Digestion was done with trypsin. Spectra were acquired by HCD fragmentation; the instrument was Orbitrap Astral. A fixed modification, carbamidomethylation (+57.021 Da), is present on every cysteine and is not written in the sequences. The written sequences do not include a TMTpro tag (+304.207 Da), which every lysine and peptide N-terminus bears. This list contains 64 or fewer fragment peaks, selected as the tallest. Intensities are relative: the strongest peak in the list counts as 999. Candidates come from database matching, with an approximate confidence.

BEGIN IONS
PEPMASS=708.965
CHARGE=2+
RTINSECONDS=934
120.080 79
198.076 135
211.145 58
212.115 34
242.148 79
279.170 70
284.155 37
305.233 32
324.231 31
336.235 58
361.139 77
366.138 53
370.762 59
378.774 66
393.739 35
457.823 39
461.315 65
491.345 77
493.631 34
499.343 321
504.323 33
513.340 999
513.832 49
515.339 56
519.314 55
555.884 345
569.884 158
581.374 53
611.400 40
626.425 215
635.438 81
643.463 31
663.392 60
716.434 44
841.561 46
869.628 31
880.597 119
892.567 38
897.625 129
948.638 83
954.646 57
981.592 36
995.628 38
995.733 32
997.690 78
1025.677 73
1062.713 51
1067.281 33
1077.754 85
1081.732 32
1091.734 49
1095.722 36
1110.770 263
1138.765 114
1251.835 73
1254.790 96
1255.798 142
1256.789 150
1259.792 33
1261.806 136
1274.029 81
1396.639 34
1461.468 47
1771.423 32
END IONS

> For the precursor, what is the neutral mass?
Applying (m/z − 1.00728) × 2 yields 1415.915 Da.

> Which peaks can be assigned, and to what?
- 513.340: b6++
- 1110.770: a7
- 626.425: b8++
- 569.884: b7++
- 897.625: b5
- 880.597: b5-NH3
- 1138.765: b7
- 120.080: imm(F)
- 1251.835: b8
- 1025.677: b6
- 279.170: y2
- 461.315: b1
- 643.463: a3
- 869.628: a5

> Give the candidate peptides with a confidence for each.
RPLILQLIF [90%]

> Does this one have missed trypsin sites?
There are none.

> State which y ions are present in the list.
y2.

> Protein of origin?
Dynamin-2 (DNM2, P50570), residues 67 to 75.

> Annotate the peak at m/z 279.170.
The signal at m/z 279.170 corresponds to y2, namely the last 2 residues (IF), charge 1+.